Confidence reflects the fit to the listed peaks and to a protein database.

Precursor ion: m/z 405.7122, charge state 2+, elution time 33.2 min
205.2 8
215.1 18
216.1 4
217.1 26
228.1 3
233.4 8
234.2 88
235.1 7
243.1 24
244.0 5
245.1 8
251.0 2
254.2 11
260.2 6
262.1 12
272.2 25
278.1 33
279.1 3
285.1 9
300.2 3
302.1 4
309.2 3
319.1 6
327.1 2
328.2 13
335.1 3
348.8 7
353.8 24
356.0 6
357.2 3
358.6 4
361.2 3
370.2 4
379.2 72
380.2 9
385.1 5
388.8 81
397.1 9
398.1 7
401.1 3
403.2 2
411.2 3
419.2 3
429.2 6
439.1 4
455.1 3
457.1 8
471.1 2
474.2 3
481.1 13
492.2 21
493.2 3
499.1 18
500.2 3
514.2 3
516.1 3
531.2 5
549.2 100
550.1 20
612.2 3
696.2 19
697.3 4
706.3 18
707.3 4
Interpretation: NFGITMK
Certainty: confident
Mods: none | Molecular formula: C36H59N9O10S | Calculated monoisotopic mass: 809.4106 Da | Precursor mass error: -0.9 ppm | Bond coverage: 5 of 6 | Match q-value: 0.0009 | Organism: Bacillus subtilis | Order not shown by the fragments: M6-K7
Peak identities:
205.2 8 unknown
215.1 18 unknown
216.1 4 unknown
217.1 26 unknown
228.1 3 unknown
233.4 8 unknown
234.2 88 a2
235.1 7 unknown
243.1 24 unknown
244.0 5 unknown
245.1 8 b2-NH3
251.0 2 unknown
254.2 11 unknown
260.2 6 unknown
262.1 12 b2
272.2 25 unknown
278.1 33 y2
279.1 3 unknown
285.1 9 unknown
300.2 3 unknown
302.1 4 b3-NH3
309.2 3 unknown
319.1 6 b3
327.1 2 unknown
328.2 13 unknown
335.1 3 unknown
348.8 7 unknown
353.8 24 unknown
356.0 6 unknown
357.2 3 unknown
358.6 4 unknown
361.2 3 y3-H2O
370.2 4 unknown
379.2 72 y3
380.2 9 y3 isotope
385.1 5 unknown
388.8 81 unknown
397.1 9 unknown
398.1 7 unknown
401.1 3 unknown
403.2 2 unknown
411.2 3 unknown
419.2 3 unknown
429.2 6 unknown
439.1 4 unknown
455.1 3 unknown
457.1 8 unknown
471.1 2 unknown
474.2 3 y4-H2O
481.1 13 unknown
492.2 21 y4
493.2 3 y4 isotope
499.1 18 unknown
500.2 3 unknown
514.2 3 unknown
516.1 3 unknown
531.2 5 y5-H2O
549.2 100 y5
550.1 20 y5 isotope
612.2 3 unknown
696.2 19 y6
697.3 4 y6 isotope
706.3 18 unknown
707.3 4 unknown

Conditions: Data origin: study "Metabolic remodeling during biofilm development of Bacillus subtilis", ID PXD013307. Biological source: Bacillus subtilis subsp. subtilis NCIB 3610 = ATCC 6051 = DSM 10. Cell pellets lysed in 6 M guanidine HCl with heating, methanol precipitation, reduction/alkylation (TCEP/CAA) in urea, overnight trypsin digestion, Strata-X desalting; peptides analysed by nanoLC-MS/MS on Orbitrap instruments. Experimental condition: strain: NCIB 3610; material: pellicle biofilm cells; time: 32 h. Enzyme used for proteolysis: trypsin. Fragmented by HCD. MS2 resolution: low (0.5 m/z tolerance).